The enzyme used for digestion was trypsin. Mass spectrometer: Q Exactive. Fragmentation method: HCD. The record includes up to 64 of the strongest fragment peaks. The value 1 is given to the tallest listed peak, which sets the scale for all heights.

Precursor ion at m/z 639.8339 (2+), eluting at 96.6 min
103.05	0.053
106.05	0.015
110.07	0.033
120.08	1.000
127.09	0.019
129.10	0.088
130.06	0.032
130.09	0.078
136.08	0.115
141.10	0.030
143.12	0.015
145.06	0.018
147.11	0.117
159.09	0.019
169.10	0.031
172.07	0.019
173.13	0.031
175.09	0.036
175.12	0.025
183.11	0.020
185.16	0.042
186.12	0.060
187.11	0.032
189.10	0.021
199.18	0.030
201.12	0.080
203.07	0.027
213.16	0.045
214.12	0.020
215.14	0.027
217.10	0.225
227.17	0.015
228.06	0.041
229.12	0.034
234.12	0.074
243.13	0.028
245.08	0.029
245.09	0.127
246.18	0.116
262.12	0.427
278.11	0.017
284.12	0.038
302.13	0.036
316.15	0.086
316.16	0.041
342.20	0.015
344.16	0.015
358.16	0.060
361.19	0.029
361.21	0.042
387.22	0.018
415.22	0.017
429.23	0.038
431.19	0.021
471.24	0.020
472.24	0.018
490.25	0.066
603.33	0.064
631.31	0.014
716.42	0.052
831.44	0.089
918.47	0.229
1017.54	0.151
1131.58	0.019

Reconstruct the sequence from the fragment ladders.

Neutral mass 1277.653 Da (precursor m/z 639.8339, 2+).

Series: y; read from: C-terminus; start: water plus a proton (19.018):
y1 147.11: +128.09 = K
y2 246.18: +99.07 = V
y3 361.21: +115.03 = D
y4 490.25: +129.04 = E
y5 603.33: +113.08 = L/I
y6 716.42: +113.09 = L/I
y7 831.44: +115.02 = D
y9 1017.54: +186.10 = a mass that would fit S + V
y10 1131.58: +114.04 = N
From the last y ion to the intact peptide (MH+): 147.08 = F

Reading the b ions from the N-terminus, with a proton (1.007) as the start:
b2 262.12: +261.11 = a mass that would fit F + N
b3 361.19: +99.07 = V

From b 361.19, y 831.44 and the neutral mass: 87.04 = S

It matches FNVSDIIEDVK, which is 1277.650 Da by calculation. Caveat: nothing in these steps tells L from I.

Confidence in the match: 0.99
Fragment annotation: 120.08: imm(F), 129.10: y1-H2O, 130.09: y1-NH3, 147.11: y1, 169.10: int. VS-H2O, 186.12: int. NV-CO, 187.11: int. VS, 199.18: int. II-CO, 201.12: int. DI-CO, 203.07: int. SD, 214.12: int. NV, 215.14: int. IE-CO, 227.17: int. II, 229.12: int. DI, 234.12: a2, 243.13: int. IE, 245.08: int. ED, 245.09: b2-NH3, 246.18: y2, 262.12: b2, 284.12: int. VSD-H2O, 302.13: int. VSD, 316.15: int. SDI, 342.20: int. DII, 344.16: b3-NH3, 358.16: int. IED, 361.19: b3, 361.21: y3, 415.22: int. VSDI, 429.23: int. SDII, 431.19: b4-NH3, 471.24: int. DIIE, 472.24: y4-H2O, 490.25: y4, 603.33: y5, 631.31: prec-NH3²⁺, 716.42: y6, 831.44: y7, 1017.54: y9, 1131.58: y10